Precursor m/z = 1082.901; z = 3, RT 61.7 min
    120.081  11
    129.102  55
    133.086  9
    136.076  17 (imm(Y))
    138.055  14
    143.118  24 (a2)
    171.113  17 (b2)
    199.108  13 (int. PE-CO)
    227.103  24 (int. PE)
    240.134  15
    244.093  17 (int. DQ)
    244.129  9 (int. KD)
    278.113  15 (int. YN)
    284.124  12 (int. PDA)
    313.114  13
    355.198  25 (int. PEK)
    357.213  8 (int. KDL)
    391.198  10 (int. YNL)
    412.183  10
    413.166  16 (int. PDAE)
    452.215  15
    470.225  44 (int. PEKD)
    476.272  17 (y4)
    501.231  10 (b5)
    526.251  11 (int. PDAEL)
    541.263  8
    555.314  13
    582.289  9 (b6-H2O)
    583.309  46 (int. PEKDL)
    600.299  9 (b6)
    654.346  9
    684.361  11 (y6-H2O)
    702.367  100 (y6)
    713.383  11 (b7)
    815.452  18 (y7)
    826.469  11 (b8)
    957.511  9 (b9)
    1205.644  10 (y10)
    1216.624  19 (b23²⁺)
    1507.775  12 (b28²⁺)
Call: AVDQSVLLMKPDAELSASSVYNLLPEKDLT
How sure: good
PTMs: none
Chemical formula: C143H236N34O49S
Calculated monoisotopic mass: 3245.6741 Da
Matched intensity: 76%
Protein match: Alpha-2-macroglobulin (A2M, P01023)
Measured neutral mass: 3245.681 Da
Residues whose order the peaks leave open: A1-V2, D3-S5, K10-V20, Y21-L23, P25-E26, K27-D28, L29-T30

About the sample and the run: Source organism: Homo sapiens. Which fragmentation method? HCD.